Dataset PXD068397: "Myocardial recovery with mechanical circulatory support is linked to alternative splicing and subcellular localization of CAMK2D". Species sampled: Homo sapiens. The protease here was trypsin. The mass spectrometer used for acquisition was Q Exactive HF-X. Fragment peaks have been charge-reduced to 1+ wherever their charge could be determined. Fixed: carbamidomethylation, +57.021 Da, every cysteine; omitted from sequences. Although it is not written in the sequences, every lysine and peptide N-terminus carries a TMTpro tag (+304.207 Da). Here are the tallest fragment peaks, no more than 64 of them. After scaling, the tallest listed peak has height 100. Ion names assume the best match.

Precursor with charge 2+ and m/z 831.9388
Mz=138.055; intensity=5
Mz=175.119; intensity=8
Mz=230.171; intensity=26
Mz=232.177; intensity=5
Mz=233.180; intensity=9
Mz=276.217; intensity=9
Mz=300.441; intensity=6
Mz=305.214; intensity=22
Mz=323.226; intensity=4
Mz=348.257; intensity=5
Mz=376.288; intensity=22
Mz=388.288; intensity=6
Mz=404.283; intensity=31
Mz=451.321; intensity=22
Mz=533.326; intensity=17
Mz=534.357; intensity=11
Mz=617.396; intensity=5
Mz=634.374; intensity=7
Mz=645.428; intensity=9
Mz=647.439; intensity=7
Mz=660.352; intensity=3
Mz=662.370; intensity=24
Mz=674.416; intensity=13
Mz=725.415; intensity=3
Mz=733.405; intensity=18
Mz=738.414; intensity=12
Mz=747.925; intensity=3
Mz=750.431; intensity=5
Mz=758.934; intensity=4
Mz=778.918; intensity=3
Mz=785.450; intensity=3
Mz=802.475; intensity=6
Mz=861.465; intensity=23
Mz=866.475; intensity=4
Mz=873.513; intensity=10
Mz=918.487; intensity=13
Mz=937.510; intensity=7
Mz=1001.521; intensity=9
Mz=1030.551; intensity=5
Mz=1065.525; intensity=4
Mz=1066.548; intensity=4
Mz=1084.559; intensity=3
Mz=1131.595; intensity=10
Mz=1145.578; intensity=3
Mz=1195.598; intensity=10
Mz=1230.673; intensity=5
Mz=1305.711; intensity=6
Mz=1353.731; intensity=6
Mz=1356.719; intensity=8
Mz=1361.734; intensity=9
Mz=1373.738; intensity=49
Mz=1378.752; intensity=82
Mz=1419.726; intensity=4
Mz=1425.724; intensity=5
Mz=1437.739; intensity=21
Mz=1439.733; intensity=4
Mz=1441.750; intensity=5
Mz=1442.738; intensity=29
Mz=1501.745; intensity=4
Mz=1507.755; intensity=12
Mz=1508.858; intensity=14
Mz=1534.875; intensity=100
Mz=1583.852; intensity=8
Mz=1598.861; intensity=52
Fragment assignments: 451.321 is y1 +K, 404.283 is b1 +V, 533.326 is b2 +E, 662.370 is b3 +E, 733.405 is b4 +A, 861.465 is b5 +Q, 918.487 is b6 +G, 1065.525 is b7 +M(ox), 534.357 is y2-CH4SO, 738.414 is y4-CH4SO, 866.475 is y5-CH4SO, 937.510 is y6-CH4SO, 1066.548 is y7-CH4SO, 1195.598 is y8-CH4SO, 1001.521 is b7-CH4SO, 376.288 is a1, 634.374 is a3, 305.214 is tag ion
Suggested sequence: VEEAQGM(ox)M(ox)K 0.99
Explained intensity: 30%; Cleavages seen: 8 of 8; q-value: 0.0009; Protein's organism: Homo sapiens; Neutral mass: 1661.863 Da